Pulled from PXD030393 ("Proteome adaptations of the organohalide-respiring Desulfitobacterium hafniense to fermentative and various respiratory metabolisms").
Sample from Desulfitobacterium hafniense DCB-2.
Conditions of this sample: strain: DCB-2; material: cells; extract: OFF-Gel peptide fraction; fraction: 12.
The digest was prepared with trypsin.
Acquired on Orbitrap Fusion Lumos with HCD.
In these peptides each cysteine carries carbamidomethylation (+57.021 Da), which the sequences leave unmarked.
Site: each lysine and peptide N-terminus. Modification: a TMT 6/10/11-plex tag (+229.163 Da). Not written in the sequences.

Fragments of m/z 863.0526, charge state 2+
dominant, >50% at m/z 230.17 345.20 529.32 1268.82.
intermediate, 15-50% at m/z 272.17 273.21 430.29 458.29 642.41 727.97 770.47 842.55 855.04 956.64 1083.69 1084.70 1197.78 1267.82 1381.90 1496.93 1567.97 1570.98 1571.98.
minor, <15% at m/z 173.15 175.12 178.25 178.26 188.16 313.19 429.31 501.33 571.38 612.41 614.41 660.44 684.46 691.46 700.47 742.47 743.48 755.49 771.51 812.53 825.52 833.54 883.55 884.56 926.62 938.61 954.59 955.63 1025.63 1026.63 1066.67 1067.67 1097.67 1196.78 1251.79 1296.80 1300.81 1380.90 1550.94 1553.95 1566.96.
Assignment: DIALQIAAAKPR
Confidence: firm, 99%
Close rivals: none
Modifications: only the fixed ones
Monoisotopic mass: 1724.0714 Da
Mass error: +11.1 ppm
Explained intensity: 52%
Backbone bonds with an ion: 10 of 11
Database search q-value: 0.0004
Protein: Elongation factor Ts (tsf, B8FRG4)
Location: 97-108
Assigned peaks:
345.20  b1
230.17  tag ion
529.32  b3
458.29  b2
770.47  b5
430.29  a2
842.55  y6
642.41  b4
1083.69  y8
272.17  y2
1267.82  y10
1196.78  y9
955.63  y7
700.47  y4
771.51  y5
1380.90  y11
883.55  b6
954.59  b7
501.33  a3
1066.67  y8-NH3
614.41  a4
571.38  int(AAAK)
825.52  y6-NH3
612.41  y3-NH3
175.12  y1
938.61  y7-NH3
429.31  int(AK)
313.19  int(ALQ)
1025.63  b8
742.47  a5